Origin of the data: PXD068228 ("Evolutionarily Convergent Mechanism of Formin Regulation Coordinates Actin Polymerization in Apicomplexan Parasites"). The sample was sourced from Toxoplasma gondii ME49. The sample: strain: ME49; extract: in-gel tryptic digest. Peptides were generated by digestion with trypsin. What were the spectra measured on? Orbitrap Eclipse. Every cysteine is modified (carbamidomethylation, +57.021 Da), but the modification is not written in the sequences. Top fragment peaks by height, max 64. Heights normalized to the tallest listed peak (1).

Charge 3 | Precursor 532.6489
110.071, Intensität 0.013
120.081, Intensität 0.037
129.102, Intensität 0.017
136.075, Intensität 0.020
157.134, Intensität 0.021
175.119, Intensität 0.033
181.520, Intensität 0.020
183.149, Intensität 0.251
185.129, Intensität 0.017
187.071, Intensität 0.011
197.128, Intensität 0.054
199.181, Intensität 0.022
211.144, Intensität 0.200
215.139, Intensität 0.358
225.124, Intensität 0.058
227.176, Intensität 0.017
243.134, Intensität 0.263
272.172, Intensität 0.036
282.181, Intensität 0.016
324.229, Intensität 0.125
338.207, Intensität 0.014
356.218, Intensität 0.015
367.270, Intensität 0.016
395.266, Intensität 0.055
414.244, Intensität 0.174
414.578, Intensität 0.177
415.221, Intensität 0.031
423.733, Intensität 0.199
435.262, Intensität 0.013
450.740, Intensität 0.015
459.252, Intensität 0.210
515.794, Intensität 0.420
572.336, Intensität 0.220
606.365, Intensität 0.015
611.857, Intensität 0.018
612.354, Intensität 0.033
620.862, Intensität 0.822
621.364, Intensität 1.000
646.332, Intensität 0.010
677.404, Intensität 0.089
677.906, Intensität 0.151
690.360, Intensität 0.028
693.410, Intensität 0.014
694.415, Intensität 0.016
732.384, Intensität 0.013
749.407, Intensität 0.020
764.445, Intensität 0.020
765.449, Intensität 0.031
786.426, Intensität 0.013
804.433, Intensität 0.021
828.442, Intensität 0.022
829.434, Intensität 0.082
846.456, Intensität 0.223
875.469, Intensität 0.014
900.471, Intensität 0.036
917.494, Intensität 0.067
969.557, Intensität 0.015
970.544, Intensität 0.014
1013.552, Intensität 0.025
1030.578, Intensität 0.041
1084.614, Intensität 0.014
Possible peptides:
  ELLPLLAPSFSRPR [secure, 99%]
Elemental formula: C74H122N20O19
Theoretical neutral mass: 1594.9195 Da
Precursor mass error: +3.4 ppm
Share of listed intensity explained: 91%
Backbone bonds with an ion: 9 of 13
Precursor neutral mass: 1594.925 Da
Peak labels: 120.08 immonium F, 157.13 int. LA-28, 175.12 y1, 183.15 int. LP-28, 185.13 int. LA, 199.18 int. LL-28, 211.14 int. LP, 215.14 a2, 225.12 b2-18, 227.18 int. LL, 243.13 b2, 272.17 y2, 282.18 int. LAP, 324.23 int. LLP, 338.21 b3-18, 356.22 b3, 395.27 int. PLLA, 414.24 y11^3, 414.58 y11^3 M+1, 415.22 y7-17^2, 423.73 y7^2, 435.26 b4-18, 450.74 y8-17^2, 459.25 y8^2, 515.79 y9^2, 572.34 y10^2, 611.86 y11-18^2, 612.35 y11-17^2, 620.86 y11^2, 621.36 y11^2 M+1, 677.40 y12^2, 732.38 y6-17, 749.41 y6, 828.44 y7-18, 829.43 y7-17, 846.46 y7, 900.47 y8-17, 917.49 y8, 1013.55 y9-17, 1030.58 y9